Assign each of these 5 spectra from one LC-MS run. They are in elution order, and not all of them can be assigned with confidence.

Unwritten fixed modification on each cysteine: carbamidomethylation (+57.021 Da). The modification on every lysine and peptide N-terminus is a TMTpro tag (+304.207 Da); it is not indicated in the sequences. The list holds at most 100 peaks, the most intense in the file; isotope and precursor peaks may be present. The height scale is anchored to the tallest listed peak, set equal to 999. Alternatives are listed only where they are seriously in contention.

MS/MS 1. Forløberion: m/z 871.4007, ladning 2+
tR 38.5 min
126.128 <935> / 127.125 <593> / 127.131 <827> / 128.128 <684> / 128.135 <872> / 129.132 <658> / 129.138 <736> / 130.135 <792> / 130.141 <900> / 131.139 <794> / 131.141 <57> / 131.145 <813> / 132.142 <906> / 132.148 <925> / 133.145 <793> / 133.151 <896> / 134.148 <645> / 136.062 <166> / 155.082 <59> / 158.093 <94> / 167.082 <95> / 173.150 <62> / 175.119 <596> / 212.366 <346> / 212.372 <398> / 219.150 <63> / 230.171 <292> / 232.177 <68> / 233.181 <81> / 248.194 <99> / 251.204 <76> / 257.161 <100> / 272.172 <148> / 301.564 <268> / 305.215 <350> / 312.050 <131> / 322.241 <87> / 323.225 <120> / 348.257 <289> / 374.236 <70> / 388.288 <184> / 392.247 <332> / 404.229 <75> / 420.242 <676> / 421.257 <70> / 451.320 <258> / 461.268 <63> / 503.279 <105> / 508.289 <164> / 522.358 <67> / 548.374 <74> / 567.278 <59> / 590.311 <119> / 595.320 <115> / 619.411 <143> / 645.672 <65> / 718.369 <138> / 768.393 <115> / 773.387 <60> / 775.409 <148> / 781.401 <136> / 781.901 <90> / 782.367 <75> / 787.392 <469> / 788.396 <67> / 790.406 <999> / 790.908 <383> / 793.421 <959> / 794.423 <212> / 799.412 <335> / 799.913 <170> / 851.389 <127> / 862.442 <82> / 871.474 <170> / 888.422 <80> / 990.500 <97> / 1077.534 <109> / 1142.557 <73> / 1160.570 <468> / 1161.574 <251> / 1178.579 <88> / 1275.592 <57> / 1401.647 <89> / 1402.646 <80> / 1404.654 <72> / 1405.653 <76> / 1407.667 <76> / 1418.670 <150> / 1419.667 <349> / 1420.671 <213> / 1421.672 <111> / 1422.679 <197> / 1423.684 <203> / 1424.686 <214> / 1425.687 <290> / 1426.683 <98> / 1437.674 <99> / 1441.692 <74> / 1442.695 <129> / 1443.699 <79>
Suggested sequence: DM[Oxidation]SQS[Phospho]PTSSFVR
Confidence in the match: 90%
Could also be: nothing close
Theoretical neutral mass: 1740.7715 Da
Fragment matches:
- y7, 793.421
- tag reporter, 126.128
- tag reporter, 132.148
- tag reporter, 132.142
- tag reporter, 130.141
- tag reporter, 133.151
- tag reporter, 128.135
- tag reporter, 127.131
- tag reporter, 131.145
- tag reporter, 131.139
- tag reporter, 133.145
- tag reporter, 130.135
- tag reporter, 129.138
- tag reporter, 128.128
- b1, 420.242
- tag reporter, 129.132
- tag reporter, 134.148
- y1, 175.119
- tag reporter, 127.125
- cleaved tag, 305.215
- a1, 392.247
- y7+i, 794.423
- y4, 508.289
- y7-H2O, 775.409
- b4-CH4SO, 718.369
- b5-H3PO4, 851.389
- b3-CH4SO, 590.311
- y5, 595.320
- y10-H3PO4, 1077.534
- b2-CH4SO, 503.279
- y2-NH3, 257.161
- y9-H3PO4, 990.500
- y1-NH3, 158.093
- y8-H3PO4, 862.442
- b4, 782.367
- y3-NH3, 404.229
- y3, 421.257
- b2, 567.278
- tag reporter, 131.141

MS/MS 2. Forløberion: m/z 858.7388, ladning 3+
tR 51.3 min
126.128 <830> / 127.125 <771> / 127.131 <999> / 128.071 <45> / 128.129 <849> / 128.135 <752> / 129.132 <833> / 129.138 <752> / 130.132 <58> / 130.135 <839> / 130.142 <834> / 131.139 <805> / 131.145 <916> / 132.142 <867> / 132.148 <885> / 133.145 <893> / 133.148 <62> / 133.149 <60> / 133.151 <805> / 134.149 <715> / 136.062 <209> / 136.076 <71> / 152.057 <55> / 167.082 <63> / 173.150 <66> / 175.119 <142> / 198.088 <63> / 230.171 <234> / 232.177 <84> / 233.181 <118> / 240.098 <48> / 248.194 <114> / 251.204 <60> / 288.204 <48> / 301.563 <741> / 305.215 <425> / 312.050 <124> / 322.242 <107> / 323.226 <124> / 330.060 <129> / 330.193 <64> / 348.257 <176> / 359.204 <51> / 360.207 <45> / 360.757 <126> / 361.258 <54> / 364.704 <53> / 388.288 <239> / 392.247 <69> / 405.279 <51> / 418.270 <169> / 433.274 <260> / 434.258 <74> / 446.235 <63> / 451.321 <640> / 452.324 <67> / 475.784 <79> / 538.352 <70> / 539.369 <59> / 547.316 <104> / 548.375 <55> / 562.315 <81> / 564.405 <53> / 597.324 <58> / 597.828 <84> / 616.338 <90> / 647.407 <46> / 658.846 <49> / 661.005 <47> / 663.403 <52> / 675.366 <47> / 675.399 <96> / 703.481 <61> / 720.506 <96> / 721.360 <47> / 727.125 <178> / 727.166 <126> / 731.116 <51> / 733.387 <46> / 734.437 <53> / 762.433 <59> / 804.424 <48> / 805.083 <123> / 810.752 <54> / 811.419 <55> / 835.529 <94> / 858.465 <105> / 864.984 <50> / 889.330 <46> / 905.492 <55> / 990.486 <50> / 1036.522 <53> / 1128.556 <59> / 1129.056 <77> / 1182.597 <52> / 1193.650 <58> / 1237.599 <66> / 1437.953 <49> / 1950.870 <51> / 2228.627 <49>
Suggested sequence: QNAEIWS[Phospho]S[Phospho]TEETVSPK
Confidence in the match: 40%
Could also be: QNAEIWS[Phospho]ST[Phospho]EETVSPK (25%); QNAEIWSS[Phospho]T[Phospho]EETVSPK (15%)
Too few site-determining ions to place the modification firmly.
Fragment matches, assuming the first:
- tag reporter, 127.131
- tag reporter, 131.145
- tag reporter, 133.145
- tag reporter, 132.148
- tag reporter, 132.142
- tag reporter, 128.129
- tag reporter, 130.135
- tag reporter, 130.142
- tag reporter, 129.132
- tag reporter, 126.128
- tag reporter, 131.139
- tag reporter, 133.151
- tag reporter, 127.125
- tag reporter, 128.135
- tag reporter, 129.138
- tag reporter, 134.149
- y1, 451.321
- cleaved tag, 305.215
- b1, 433.274
- y5(2+), 418.270
- b2, 547.316
- y5, 835.529
- y8(2+), 597.828
- y1+i, 452.324
- tag reporter, 133.148
- tag reporter, 133.149
- tag reporter, 130.132
- y2, 548.375
- a1, 405.279

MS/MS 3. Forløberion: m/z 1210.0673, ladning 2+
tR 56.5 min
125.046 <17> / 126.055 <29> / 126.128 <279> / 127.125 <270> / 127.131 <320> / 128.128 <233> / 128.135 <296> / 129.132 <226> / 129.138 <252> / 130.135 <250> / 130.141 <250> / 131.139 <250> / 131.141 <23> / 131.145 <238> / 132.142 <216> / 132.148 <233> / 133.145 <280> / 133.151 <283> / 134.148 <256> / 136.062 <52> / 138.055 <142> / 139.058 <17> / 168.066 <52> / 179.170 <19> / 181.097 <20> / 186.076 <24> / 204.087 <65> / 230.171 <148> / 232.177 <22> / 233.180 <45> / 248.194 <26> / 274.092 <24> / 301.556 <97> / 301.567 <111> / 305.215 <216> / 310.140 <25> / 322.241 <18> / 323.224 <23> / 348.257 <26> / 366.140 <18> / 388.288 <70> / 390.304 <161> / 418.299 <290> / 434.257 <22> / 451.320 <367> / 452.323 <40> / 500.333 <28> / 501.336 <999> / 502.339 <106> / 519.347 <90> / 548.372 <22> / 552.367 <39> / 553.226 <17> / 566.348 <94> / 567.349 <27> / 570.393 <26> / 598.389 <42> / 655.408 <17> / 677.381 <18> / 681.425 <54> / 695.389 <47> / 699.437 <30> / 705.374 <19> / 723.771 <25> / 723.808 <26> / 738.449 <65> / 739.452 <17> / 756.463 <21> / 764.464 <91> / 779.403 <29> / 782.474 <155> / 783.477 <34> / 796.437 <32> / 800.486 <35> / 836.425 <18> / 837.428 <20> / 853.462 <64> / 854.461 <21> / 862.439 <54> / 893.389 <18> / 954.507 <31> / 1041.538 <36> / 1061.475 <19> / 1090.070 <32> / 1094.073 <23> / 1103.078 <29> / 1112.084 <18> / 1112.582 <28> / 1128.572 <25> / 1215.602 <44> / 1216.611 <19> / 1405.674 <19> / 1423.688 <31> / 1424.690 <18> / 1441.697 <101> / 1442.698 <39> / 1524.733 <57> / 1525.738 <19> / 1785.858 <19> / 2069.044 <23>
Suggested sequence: LT[Phospho]PTT[Phospho]PESSSTGTEDK
Confidence in the match: 85%
Could also be: LTPT[Phospho]T[Phospho]PESSSTGTEDK (10%)
Too few site-determining ions to place the modification firmly.
Theoretical neutral mass: 2418.1101 Da
Fragment matches, assuming the first:
- b2-H3PO4, 501.336
- y1, 451.320
- tag reporter, 127.131
- tag reporter, 128.135
- b1, 418.299
- tag reporter, 133.151
- tag reporter, 133.145
- tag reporter, 126.128
- tag reporter, 127.125
- tag reporter, 134.148
- tag reporter, 129.138
- tag reporter, 130.141
- tag reporter, 131.139
- tag reporter, 130.135
- tag reporter, 131.145
- tag reporter, 132.148
- tag reporter, 128.128
- tag reporter, 129.132
- tag reporter, 132.142
- cleaved tag, 305.215
- a1, 390.304
- b2-H3PO4+i, 502.339
- y11, 1441.697
- y2, 566.348
- y5, 853.462
- y12-H3PO4, 1524.733
- y3, 695.389
- y9, 1215.602
- b3-H3PO4, 598.389
- y1+i, 452.323
- y11+i, 1442.698
- y7, 1041.538
- y4, 796.437
- y11-H2O, 1423.688
- y6, 954.507
- b4-H3PO4, 699.437
- b4-H2O, 779.403
- y2+i, 567.349
- y8, 1128.572
- tag reporter, 131.141
- y5+i, 854.461
- y9+i, 1216.611
- y12-H3PO4+i, 1525.738
- y3-H2O, 677.381
- y11-H2O+i, 1424.690
- y5-NH3, 836.425

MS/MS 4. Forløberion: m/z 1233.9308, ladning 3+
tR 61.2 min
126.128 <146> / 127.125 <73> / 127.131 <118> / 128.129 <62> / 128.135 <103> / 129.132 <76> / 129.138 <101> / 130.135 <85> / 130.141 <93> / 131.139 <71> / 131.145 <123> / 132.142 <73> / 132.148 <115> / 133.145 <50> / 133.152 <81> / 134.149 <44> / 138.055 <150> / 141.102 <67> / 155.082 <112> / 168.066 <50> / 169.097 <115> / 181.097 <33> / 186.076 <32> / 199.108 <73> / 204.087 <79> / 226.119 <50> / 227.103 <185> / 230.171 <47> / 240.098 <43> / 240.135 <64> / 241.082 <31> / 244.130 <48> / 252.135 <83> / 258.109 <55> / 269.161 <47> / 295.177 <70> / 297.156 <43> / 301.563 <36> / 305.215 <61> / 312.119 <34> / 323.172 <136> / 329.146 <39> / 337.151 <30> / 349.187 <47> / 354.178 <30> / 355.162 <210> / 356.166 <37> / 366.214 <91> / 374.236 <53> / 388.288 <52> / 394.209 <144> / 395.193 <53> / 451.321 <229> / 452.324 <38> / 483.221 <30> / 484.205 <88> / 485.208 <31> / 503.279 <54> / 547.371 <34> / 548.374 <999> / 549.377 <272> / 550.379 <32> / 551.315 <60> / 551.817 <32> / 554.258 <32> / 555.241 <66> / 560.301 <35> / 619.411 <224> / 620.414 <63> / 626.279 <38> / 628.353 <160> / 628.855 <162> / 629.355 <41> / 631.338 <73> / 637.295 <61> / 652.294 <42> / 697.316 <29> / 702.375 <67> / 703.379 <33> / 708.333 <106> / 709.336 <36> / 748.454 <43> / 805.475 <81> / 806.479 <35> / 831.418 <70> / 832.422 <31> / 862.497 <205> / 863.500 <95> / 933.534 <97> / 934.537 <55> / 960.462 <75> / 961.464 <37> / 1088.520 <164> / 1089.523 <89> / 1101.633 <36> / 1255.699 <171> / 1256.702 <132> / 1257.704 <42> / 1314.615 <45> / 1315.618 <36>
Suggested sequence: S[Phospho]EGAAEEQPEPAPAPEQEAAAPGPAAGGEAPK
Confidence in the match: 99%
Could also be: nothing close
Theoretical neutral mass: 3698.7598 Da
Fragment matches:
- y2, 548.374
- y2+i, 549.377
- y1, 451.321
- y3, 619.411
- EQP internal, 355.162
- y6, 862.497
- PE internal, 227.103
- y11, 1255.699
- b8-H3PO4, 1088.520
- y11(2+)+i, 628.855
- y11(2+), 628.353
- tag reporter, 126.128
- PGPAA internal, 394.209
- APGP internal, 323.172
- y11+i, 1256.702
- tag reporter, 131.145
- tag reporter, 127.131
- PA internal, 169.097
- tag reporter, 132.148
- PG internal, 155.082
- tag reporter, 128.135
- tag reporter, 129.138
- y7, 933.534
- y6+i, 863.500
- tag reporter, 130.141
- y4-NH3(2+), 366.214
- b8-H3PO4+i, 1089.523
- EEQP internal, 484.205
- tag reporter, 130.135
- PGP internal, 252.135
- tag reporter, 133.152
- y5, 805.475
- tag reporter, 129.132
- b7-H3PO4, 960.462
- tag reporter, 127.125
- tag reporter, 132.142
- PE-CO internal, 199.108
- b4-H3PO4, 631.338
- tag reporter, 131.139
- b6-H3PO4, 831.418
- b5-H3PO4, 702.375
- PA-CO internal, 141.102
- PEQEA internal, 555.241
- APA internal, 240.135
- y3+i, 620.414
- tag reporter, 128.129
- cleaved tag, 305.215
- y9(2+), 551.315
- y7+i, 934.537
- EQ internal, 258.109
- b2-H3PO4, 503.279
- PEPA internal, 395.193
- QP internal, 226.119
- tag reporter, 133.145
- b10-H3PO4, 1314.615
- tag reporter, 134.149
- y4, 748.454
- EQ-H2O internal, 240.098
- AAPG internal, 297.156
- y11+2i, 1257.704
- PAPEQE internal, 652.294
- y11(2+)+2i, 629.355
- QEA internal, 329.146
- PEQEAA internal, 626.279
- y1+i, 452.324
- EQP internal+i, 356.166
- b7-H3PO4+i, 961.464
- y9, 1101.633
- b10-H3PO4+i, 1315.618
- b3-H3PO4, 560.301
- y5+i, 806.479
- b5-H3PO4+i, 703.379
- y9(2+)+i, 551.817
- y2+2i, 550.379
- EEQP internal+i, 485.208
- b6-H3PO4+i, 832.422
- PAAGG internal, 354.178
- PAAGGE internal, 483.221
- EQP-H2O internal, 337.151

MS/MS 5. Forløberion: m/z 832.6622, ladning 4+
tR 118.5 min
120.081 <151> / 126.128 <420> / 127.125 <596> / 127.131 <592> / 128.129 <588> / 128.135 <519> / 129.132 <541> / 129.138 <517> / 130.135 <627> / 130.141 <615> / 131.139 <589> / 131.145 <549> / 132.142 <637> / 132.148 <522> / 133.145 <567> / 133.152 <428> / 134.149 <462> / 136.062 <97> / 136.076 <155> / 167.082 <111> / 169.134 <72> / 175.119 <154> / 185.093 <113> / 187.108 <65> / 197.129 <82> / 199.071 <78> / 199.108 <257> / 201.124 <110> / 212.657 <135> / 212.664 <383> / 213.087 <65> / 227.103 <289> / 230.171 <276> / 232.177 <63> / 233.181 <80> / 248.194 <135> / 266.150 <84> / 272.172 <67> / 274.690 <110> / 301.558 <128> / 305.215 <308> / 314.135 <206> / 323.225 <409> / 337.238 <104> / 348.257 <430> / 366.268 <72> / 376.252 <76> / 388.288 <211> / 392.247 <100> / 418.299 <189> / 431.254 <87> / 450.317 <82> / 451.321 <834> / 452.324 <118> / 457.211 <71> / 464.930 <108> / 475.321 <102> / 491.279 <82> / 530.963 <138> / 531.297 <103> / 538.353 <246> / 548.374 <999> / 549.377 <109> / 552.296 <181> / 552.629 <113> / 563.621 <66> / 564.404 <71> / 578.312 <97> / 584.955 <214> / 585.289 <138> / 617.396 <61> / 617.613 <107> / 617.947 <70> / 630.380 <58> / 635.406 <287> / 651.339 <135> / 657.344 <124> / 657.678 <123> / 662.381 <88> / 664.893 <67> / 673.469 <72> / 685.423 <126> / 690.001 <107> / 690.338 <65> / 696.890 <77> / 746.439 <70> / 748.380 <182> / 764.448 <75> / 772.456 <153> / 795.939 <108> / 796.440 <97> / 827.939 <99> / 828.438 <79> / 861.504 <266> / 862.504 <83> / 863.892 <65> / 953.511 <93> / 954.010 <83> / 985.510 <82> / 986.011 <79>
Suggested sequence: LVRPLS[Phospho]M[Oxidation]SHS[Phospho]FDLSDVTTPESPK
Confidence in the match: 50%
Could also be: LVRPLS[Phospho]M[Oxidation]SHSFDLS[Phospho]DVTTPESPK (15%); LVRPLSM[Oxidation]S[Phospho]HS[Phospho]FDLSDVTTPESPK (10%); LVRPLS[Phospho]M[Oxidation]SHSFDLSDVTT[Phospho]PESPK (5%)
Too few site-determining ions to place the modification firmly.
Fragment matches, assuming the first:
- y2, 548.374
- y1, 451.321
- tag reporter, 132.142
- tag reporter, 130.135
- tag reporter, 130.141
- tag reporter, 127.125
- tag reporter, 127.131
- tag reporter, 131.139
- tag reporter, 128.129
- tag reporter, 133.145
- tag reporter, 131.145
- tag reporter, 129.132
- tag reporter, 132.148
- tag reporter, 128.135
- tag reporter, 129.138
- tag reporter, 134.149
- tag reporter, 133.152
- tag reporter, 126.128
- cleaved tag, 305.215
- y3, 635.406
- y5, 861.504
- PES internal, 314.135
- b1, 418.299
- imm(F), 120.081
- y1+i, 452.324
- y2(2+), 274.690
- y2+i, 549.377
- b12(3+), 617.613
- b3(2+), 337.238
- b9-H3PO4(2+), 662.381
- y5(2+), 431.254
- y5+i, 862.504
- y4, 764.448
- b3, 673.469
- y4-H2O, 746.439
- b12(3+)+i, 617.947
- y3-H2O, 617.396

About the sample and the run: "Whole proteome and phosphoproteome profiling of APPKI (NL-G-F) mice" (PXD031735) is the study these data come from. Sample source (organism): Mus musculus. Recorded for this sample: material: brain. Digestion of the proteins employed trypsin. Spectra were acquired by HCD fragmentation; the instrument was Q Exactive HF.